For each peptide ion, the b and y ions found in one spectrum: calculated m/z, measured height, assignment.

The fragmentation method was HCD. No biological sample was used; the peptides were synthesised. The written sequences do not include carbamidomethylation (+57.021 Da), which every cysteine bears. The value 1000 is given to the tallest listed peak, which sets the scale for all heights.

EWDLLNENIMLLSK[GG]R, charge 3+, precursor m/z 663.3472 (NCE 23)
175.119[20] y1; 309.190[20] y4(2+); 316.129[60] b2; 365.732[60] y5(2+); 417.257[50] y2; 431.156[50] b3
431.252[80] y6(2+); 487.794[30] y7(2+); 504.289[210] y3; 544.240[20] b4; 544.816[50] y8(2+); 609.337[130] y9(2+)
617.373[240] y4; 666.359[840] y10(2+); 722.901[1000] y11(2+); 730.457[210] y5; 779.443[210] y12(2+); 836.956[510] y13(2+)
861.497[290] y6; 1014.453[60] b8; 1127.537[60] b9; 1258.577[30] b10

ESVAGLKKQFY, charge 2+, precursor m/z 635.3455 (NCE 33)
182.081[250] y1; 217.082[150] b2; 316.150[1000] b3; 329.150[420] y2; 387.187[350] b4; 413.745[30] y6(2+)
442.255[200] y7(2+); 444.209[390] b5; 457.208[50] y3; 471.274[60] b9(2+); 477.774[450] y8(2+); 527.308[230] y9(2+)
544.809[110] b10(2+); 570.824[180] y10(2+); 585.303[310] y4; 713.398[290] y5; 813.483[160] b8; 826.482[90] y6
883.504[510] y7; 941.541[180] b9; 954.541[620] y8; 1053.609[50] y9

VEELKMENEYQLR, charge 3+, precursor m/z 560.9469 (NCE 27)
175.119[60] y1; 229.118[470] b2; 288.203[70] y2; 290.166[30] y4(2+); 358.161[70] b3; 416.262[140] y3
471.245[20] b4; 551.758[20] b9(2+); 579.325[260] y4; 605.798[280] y9(2+); 662.340[320] y10(2+); 708.367[110] y5
726.861[1000] y11(2+); 730.380[10] b6; 791.383[890] y12(2+); 822.410[120] y6; 859.423[20] b7; 951.453[130] y7
973.466[20] b8; 1082.494[190] y8; 1102.509[20] b9; 1210.589[30] y9

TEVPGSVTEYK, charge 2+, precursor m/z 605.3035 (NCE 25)
231.098[760] b2; 310.176[20] y2; 330.166[210] b3; 440.724[310] y8(2+); 490.258[150] y9(2+); 540.266[20] y4
571.272[20] b6; 726.367[10] y6; 783.388[50] y7; 880.441[1000] y8; 979.509[130] y9

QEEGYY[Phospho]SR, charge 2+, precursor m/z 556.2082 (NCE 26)
175.119[110] y1; 258.108[160] b2; 262.151[270] y2; 334.626[90] y4(2+); 363.136[220] y5(2+); 387.151[70] b3
427.658[170] y6(2+); 505.181[940] y3; 668.244[340] y4; 725.265[1000] y5; 854.308[350] y6; 983.351[50] y7

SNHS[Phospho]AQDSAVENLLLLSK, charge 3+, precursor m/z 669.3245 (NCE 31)
147.113[160] y1; 234.145[490] y2; 347.229[330] y3; 410.635[60] b7(2+); 454.151[160] b8(2+); 460.313[500] y4
489.669[110] b9(2+); 573.397[510] y5; 577.177[100] b5; 603.725[90] b11(2+); 660.746[70] b12(2+); 686.481[200] y6
705.235[100] b6; 717.288[110] b13(2+); 800.524[630] y7; 820.262[150] b7; 907.294[150] b8; 929.567[1000] y8
978.331[700] b9; 1028.635[400] y9; 1077.400[130] b10; 1099.672[130] y10

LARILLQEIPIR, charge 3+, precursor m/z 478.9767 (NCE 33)
175.119[240] y1; 185.128[30] b2; 193.132[160] y3(2+); 249.674[20] y4(2+); 284.202[50] b5(2+); 288.203[50] y2
340.745[30] b6(2+); 341.230[60] b3; 385.256[1000] y3; 404.774[40] b7(2+); 454.314[120] b4; 469.295[30] b8(2+)
498.340[300] y4; 567.398[450] b5; 625.901[40] y10(2+); 627.382[420] y5; 661.419[70] y11(2+); 680.482[320] b6
755.441[160] y6; 808.540[120] b7; 868.525[20] y7; 937.583[290] b8; 1050.667[20] b9

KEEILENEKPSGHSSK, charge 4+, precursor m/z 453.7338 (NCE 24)
229.622[67] y4(2+); 321.177[200] y3; 350.175[333] y7(2+); 357.512[200] y10(3+); 387.187[67] b3; 400.527[67] y11(3+)
414.222[133] y8(2+); 438.221[200] y12(3+); 478.743[133] y9(2+); 497.919[133] b13(3+); 500.271[733] b4; 535.765[867] y10(2+)
555.941[200] b15(3+); 561.944[267] y15(3+); 600.286[1000] y11(2+); 613.356[333] b5; 656.828[400] y12(2+); 699.342[267] y7
713.370[133] y13(2+); 742.398[67] b6

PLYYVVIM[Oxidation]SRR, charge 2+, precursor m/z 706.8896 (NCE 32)
175.119[824] y1; 211.144[1000] b2; 374.207[765] b3; 418.252[59] y3; 537.271[529] b4; 601.821[177] y9(2+)
636.339[412] b5; 658.363[118] y10(2+); 678.372[118] y5; 735.408[294] b6; 777.440[118] y6; 876.508[118] y7
1039.572[118] y8; 1202.635[118] y9; 1238.660[118] b10

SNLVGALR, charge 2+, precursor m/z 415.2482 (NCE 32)
175.119[280] y1; 202.082[840] b2; 288.203[40] y2; 315.166[140] b3; 359.240[50] y3; 416.262[1000] y4
515.330[740] y5; 628.414[380] y6; 742.457[10] y7

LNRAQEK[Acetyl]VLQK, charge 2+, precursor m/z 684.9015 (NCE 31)
147.113[410] y1; 275.171[410] y2; 384.235[70] b3; 388.255[280] y3; 441.743[530] b7(2+); 455.272[50] b4
487.324[90] y4; 491.277[400] b8(2+); 547.819[90] b9(2+); 583.331[70] b5; 712.374[270] b6; 786.472[60] y6
882.479[430] b7; 981.548[1000] b8; 1094.632[910] b9; 1222.690[390] b10

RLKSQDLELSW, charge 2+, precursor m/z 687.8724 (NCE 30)
205.097[630] y1; 270.192[80] b2; 292.129[1000] y2; 364.706[80] b6(2+); 398.287[80] b3; 405.213[80] y3
421.248[160] b7(2+); 485.319[40] b4; 485.769[440] b8(2+); 534.256[10] y4; 542.311[460] b9(2+); 585.828[310] b10(2+)
613.378[70] b5; 647.340[10] y5; 728.405[220] b6; 841.489[150] b7; 970.532[470] b8; 1083.616[370] b9
1170.648[130] b10